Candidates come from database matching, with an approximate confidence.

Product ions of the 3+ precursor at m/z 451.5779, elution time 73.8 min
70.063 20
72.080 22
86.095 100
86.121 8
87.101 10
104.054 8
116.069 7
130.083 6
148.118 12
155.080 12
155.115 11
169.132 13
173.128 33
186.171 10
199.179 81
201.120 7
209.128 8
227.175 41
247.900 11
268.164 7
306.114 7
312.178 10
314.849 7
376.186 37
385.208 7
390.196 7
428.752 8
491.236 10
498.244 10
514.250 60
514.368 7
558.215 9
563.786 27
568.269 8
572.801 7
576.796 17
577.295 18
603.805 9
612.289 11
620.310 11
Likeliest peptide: no reliable match

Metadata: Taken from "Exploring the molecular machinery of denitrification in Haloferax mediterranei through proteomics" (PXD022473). Species of origin: Haloferax mediterranei ATCC 33500. Enzyme used for proteolysis: trypsin. Precursors were fragmented using CID.